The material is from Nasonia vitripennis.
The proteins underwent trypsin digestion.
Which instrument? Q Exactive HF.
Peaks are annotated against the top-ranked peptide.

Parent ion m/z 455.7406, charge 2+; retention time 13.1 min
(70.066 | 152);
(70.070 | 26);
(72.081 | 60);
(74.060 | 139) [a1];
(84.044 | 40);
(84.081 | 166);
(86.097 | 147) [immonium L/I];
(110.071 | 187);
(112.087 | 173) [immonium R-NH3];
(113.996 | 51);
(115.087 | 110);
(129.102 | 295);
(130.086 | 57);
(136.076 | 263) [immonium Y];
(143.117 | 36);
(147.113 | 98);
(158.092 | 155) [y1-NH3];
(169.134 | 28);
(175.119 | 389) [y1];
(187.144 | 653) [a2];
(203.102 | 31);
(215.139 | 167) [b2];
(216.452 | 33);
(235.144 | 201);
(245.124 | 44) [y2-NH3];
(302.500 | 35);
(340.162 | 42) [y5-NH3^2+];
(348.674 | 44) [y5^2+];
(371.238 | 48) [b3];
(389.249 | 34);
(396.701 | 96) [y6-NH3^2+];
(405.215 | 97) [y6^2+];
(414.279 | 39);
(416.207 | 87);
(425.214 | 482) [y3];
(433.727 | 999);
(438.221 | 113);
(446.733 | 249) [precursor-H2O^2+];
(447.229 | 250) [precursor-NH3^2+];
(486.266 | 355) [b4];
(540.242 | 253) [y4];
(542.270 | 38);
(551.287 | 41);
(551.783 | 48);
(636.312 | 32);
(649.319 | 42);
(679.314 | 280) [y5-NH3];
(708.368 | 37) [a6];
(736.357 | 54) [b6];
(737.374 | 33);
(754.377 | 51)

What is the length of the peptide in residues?
Residue count: 7.

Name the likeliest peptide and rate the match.
TLRDYSR
Confidence: 0.99

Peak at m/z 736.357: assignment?
m/z 736.357 represents b6, namely the first 6 residues (TLRDYS), charge 1+.

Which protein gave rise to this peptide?
T-complex protein 1 subunit eta (A0A7M6UCQ1), residues 418 to 424.

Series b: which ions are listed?
b2, b3, b4 and b6.